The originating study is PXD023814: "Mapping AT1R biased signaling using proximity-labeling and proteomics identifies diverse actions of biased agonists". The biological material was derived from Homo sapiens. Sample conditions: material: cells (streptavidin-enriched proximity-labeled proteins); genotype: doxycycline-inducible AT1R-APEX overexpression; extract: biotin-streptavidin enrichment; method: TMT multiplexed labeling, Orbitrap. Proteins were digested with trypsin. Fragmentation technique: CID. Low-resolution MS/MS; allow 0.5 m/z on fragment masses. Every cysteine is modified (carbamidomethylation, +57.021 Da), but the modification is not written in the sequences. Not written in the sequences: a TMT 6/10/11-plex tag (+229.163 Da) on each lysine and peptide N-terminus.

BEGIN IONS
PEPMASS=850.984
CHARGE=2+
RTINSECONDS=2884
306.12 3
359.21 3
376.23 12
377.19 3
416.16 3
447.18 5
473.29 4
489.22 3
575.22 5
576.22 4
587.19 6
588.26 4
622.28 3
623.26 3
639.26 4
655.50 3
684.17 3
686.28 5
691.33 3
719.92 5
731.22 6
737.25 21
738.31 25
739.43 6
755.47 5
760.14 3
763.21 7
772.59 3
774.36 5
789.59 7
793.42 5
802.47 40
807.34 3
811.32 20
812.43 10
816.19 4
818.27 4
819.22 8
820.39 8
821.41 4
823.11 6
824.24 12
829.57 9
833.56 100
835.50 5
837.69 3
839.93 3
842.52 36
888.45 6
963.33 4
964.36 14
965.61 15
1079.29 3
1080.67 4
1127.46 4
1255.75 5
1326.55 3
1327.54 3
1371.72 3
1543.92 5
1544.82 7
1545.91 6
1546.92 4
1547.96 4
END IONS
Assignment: TYQDILYQAK (confidence 0.98)
Modifications: only the fixed ones; Calculated mass: 1699.9551 Da; Share of listed intensity explained: 19%; Bond coverage: 6 of 9; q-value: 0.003; From protein: Ras GTPase-activating-like protein IQGAP1 (IQGAP1, P46940); Organism: Homo sapiens; Measured neutral mass: 1699.953 Da; Peptide ends: one end was not made by the enzyme; Order not fixed by the main ion series: T1-Q3
Peak annotations: 376.23 is y1 | 447.18 is y2 | 575.22 is y3 | 738.31 is y4 | 964.36 is y6 | 622.28 is b3 | 737.25 is b4 | 963.33 is b6 | 359.21 is y1-NH3 | 377.19 is y1 isotope | 739.43 is y4 isotope